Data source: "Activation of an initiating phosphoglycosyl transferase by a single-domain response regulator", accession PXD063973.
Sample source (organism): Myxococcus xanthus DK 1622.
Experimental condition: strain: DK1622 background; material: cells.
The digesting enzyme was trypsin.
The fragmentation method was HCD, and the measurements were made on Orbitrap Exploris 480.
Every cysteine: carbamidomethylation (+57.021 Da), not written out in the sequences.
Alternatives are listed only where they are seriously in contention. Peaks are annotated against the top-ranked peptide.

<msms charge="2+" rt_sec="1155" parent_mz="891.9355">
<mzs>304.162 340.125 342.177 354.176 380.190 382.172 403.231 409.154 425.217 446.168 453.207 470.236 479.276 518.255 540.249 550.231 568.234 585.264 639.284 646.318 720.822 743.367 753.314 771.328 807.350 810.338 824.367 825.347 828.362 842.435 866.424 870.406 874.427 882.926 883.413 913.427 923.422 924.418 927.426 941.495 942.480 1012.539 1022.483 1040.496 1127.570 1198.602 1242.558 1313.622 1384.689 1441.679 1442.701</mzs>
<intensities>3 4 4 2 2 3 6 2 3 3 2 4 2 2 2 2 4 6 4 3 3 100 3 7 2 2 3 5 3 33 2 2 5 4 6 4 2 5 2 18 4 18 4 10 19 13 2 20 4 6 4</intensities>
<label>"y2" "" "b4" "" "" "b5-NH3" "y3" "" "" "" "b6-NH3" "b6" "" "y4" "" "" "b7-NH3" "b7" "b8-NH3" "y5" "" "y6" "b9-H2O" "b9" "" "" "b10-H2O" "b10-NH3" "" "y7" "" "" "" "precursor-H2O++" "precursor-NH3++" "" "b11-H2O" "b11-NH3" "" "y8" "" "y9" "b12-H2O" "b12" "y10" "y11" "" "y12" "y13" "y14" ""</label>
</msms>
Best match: IGGNGADADAVVPQDVER (confident, 99%)
Molecular formula: C73H119N23O29 | Intensity explained: 85% | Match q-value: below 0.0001 | Protein match: Type IV pilus biogenesis protein PilM (pilM, Q1D0B0) | Protein positions: 278-295 | Observed mass: 1781.856 Da